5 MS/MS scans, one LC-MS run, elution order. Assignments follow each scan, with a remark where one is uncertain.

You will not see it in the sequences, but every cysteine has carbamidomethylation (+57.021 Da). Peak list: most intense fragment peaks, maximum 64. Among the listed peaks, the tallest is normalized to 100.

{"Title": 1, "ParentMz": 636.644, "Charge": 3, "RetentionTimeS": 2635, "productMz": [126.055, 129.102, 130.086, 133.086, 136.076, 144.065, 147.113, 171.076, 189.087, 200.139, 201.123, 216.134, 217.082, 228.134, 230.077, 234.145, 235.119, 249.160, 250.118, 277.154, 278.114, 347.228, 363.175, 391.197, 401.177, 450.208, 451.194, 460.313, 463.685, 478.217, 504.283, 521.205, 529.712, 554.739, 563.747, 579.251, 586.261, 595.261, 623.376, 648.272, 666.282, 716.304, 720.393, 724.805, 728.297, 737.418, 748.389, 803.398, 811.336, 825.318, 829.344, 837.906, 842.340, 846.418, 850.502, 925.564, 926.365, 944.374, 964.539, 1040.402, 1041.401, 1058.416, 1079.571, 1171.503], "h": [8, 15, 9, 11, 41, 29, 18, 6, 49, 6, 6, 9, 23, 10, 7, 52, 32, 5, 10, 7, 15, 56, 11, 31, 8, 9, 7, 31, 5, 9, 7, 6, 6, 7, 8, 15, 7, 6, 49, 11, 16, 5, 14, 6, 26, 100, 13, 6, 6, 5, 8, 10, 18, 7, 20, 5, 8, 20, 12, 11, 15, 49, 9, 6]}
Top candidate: DTPHQSYDNLNYILSK
Confidence: confident
Chemical formula: C84H126N22O29
Calculated monoisotopic mass: 1906.9061 Da
Backbone bonds with an ion: 13 of 15
Residues the ladder does not order: D1-T2, P3-H4
Assignments: 147.113 = y1+, 234.145 = y2+, 347.228 = y3+, 460.313 = y4+, 623.376 = y5+, 737.418 = y6+, 850.502 = y7+, 964.539 = y8+, 1079.571 = y9+, 846.418 = y14++, 217.082 = b2+, 451.194 = b4+, 579.251 = b5+, 666.282 = b6+, 829.344 = b7+, 944.374 = b8+, 1058.416 = b9+, 529.712 = b9++, 1171.503 = b10+, 724.805 = b12++, 129.102 = y1-H2O+, 130.086 = y1-NH3+, 216.134 = y2-H2O+, 720.393 = y6-NH3+, 648.272 = b6-H2O+, 811.336 = b7-H2O+, 926.365 = b8-H2O+, 463.685 = b8-H2O++, 1040.402 = b9-H2O+, 189.087 = a2+, 200.139 = internal NL-CO, 201.123 = internal LS, 228.134 = internal NL, 230.077 = internal DN, 235.119 = internal PH, 249.160 = internal YI-CO, 250.118 = internal NY-CO, 277.154 = internal YI, 278.114 = internal NY, 363.175 = internal PHQ, 391.197 = internal LNY, 450.208 = internal PHQS, 504.283 = internal LNYI, 728.297 = internal PHQSYD, 136.076 = Y immonium

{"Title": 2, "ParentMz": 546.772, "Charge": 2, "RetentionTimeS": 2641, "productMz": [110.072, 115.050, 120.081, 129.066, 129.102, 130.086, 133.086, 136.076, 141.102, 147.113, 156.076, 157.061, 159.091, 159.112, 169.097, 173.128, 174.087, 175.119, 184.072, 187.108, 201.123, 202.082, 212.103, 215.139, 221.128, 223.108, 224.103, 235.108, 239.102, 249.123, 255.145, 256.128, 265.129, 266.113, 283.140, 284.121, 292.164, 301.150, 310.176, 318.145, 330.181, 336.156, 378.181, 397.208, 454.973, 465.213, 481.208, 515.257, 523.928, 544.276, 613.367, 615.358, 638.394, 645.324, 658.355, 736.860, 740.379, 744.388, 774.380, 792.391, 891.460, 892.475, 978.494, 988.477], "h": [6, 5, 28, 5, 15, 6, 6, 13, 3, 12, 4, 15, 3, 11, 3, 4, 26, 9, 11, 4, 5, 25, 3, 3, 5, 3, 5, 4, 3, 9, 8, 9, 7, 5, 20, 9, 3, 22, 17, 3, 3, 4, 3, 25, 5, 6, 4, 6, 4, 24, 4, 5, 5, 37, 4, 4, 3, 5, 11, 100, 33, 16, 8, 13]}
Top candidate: NSVFTFSYK
Confidence: confident
Chemical formula: C52H73N11O15
Calculated monoisotopic mass: 1091.5288 Da
Backbone bonds with an ion: 8 of 8
Residues the ladder does not order: none
Assignments: 147.113 = y1+, 310.176 = y2+, 397.208 = y3+, 544.276 = y4+, 645.324 = y5+, 792.391 = y6+, 891.460 = y7+, 978.494 = y8+, 202.082 = b2+, 301.150 = b3+, 129.102 = y1-H2O+, 130.086 = y1-NH3+, 292.164 = y2-H2O+, 774.380 = y6-H2O+, 184.072 = b2-H2O+, 283.140 = b3-H2O+, 284.121 = b3-NH3+, 174.087 = a2+, 159.112 = internal SV-CO, 169.097 = internal SV-H2O, 187.108 = internal SV, 221.128 = internal FT-CO, 235.108 = internal FS, 249.123 = internal FT, 318.145 = internal TFS-H2O, 336.156 = internal TFS, 120.081 = F immonium, 136.076 = Y immonium

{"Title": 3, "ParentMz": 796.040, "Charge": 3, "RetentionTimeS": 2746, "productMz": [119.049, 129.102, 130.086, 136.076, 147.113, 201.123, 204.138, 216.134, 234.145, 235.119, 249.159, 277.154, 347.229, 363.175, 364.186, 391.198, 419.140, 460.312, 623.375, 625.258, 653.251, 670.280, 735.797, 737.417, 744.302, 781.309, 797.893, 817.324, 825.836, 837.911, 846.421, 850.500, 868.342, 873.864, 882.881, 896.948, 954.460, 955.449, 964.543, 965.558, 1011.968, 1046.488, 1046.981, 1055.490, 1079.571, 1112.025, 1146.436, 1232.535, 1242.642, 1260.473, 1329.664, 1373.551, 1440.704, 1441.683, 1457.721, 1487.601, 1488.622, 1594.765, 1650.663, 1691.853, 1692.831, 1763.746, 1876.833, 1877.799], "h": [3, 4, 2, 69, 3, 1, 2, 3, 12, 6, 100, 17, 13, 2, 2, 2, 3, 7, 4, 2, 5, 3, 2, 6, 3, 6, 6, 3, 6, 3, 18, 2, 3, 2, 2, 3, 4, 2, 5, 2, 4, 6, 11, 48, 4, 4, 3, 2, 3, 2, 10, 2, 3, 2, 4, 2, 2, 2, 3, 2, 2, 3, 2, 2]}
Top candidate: YISDDTPHQSYDNLNYILSK
Confidence: fairly confident
Chemical formula: C106H156N26O37
Calculated monoisotopic mass: 2385.1125 Da
Backbone bonds with an ion: 19 of 19
Residues the ladder does not order: none
Assignments: 147.113 = y1+, 234.145 = y2+, 347.229 = y3+, 460.312 = y4+, 623.375 = y5+, 737.417 = y6+, 850.500 = y7+, 964.543 = y8+, 1079.571 = y9+, 1242.642 = y10+, 1329.664 = y11+, 1457.721 = y12+, 797.893 = y13++, 846.421 = y14++, 896.948 = y15++, 954.460 = y16++, 1011.968 = y17++, 1055.490 = y18++, 1112.025 = y19++, 277.154 = b2+, 364.186 = b3+, 1763.746 = b15+, 129.102 = y1-H2O+, 130.086 = y1-NH3+, 216.134 = y2-H2O+, 1440.704 = y12-NH3+, 837.911 = y14-NH3++, 1046.488 = y18-H2O++, 1046.981 = y18-NH3++, 873.864 = b15-NH3++, 249.159 = a2+, 201.123 = internal IS, 235.119 = internal PH, 363.175 = internal PHQ, 391.198 = internal LNY, 419.140 = internal SDDT, 136.076 = Y immonium

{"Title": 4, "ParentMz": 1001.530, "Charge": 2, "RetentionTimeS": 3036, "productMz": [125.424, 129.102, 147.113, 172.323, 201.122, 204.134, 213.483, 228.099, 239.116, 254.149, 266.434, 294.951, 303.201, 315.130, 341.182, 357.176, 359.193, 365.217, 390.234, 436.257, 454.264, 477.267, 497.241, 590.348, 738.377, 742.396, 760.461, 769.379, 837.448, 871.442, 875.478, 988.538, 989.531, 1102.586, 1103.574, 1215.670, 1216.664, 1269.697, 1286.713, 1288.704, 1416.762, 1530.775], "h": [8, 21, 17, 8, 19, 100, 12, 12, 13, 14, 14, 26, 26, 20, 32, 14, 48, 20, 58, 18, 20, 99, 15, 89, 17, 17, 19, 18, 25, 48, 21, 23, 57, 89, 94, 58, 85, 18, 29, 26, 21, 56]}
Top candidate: LSASIN(deam)EALNNNGILSSVGK
Confidence: leaning
Other possibilities: LSASINEALNNN(deam)GILSSVGK - doubtful
Assignments for the leading candidate: 147.113 = y1+, 204.134 = y2+, 303.201 = y3+, 390.234 = y4+, 477.267 = y5+, 590.348 = y6+, 760.461 = y8+, 988.538 = y10+, 1102.586 = y11+, 1215.670 = y12+, 1286.713 = y13+, 1530.775 = y15+, 201.122 = b2+, 359.193 = b4+, 129.102 = y1-H2O+, 1269.697 = y13-NH3+, 254.149 = b3-H2O+, 341.182 = b4-H2O+, 454.264 = b5-H2O+, 769.379 = b8-H2O+, 1216.664 = y12+ 13C

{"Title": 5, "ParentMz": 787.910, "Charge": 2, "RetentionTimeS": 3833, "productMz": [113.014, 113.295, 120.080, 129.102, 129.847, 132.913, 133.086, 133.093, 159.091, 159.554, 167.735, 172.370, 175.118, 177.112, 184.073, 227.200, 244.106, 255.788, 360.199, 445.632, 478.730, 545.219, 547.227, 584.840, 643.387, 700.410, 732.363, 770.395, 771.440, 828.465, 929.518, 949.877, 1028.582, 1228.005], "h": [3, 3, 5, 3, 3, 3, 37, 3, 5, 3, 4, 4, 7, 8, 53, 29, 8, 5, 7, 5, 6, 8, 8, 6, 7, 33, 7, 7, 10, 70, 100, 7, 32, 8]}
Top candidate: WSCLVTGAGGLLGQR
Confidence: confident
Chemical formula: C68H111N21O20S
Calculated monoisotopic mass: 1573.8035 Da
Backbone bonds with an ion: 8 of 14
Residues the ladder does not order: W1-L4, G10-L12, G13-Q14
Assignments: 175.118 = y1+, 360.199 = y3+, 643.387 = y6+, 700.410 = y7+, 771.440 = y8+, 828.465 = y9+, 929.518 = y10+, 1028.582 = y11+, 547.227 = b4+, 159.091 = W immonium

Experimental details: The sample was prepared from Homo sapiens. Acquired with HCD fragmentation.